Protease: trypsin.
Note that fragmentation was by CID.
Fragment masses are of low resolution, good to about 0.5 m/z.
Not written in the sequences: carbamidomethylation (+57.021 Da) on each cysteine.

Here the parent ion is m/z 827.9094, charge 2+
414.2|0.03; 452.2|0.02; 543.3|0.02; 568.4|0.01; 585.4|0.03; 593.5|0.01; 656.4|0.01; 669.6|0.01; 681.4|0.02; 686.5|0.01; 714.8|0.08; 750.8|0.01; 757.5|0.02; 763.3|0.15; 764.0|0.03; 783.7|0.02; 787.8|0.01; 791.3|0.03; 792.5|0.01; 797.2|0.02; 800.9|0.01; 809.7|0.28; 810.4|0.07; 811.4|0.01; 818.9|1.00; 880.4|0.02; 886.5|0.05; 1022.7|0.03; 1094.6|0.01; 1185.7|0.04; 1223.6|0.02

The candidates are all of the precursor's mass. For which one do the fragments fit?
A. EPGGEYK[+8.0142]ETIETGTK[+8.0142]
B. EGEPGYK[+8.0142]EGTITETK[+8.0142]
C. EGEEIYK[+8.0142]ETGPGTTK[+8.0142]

Option: A; peptide: EPGGEYK[+8.0142]ETIETGTK[+8.0142].

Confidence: high, 99%
Ion assignments: 414.2 (y4); 452.2 (b5-H2O); 543.3 (y5); 656.4 (y6); 714.8 (y13(2+)); 757.5 (y7); 763.3 (y14(2+)); 818.9 (precursor-H2O(2+)); 880.4 (b8-H2O); 886.5 (y8); 1022.7 (y9); 1094.6 (b10-H2O); 1185.7 (y10); 1223.6 (b11-H2O)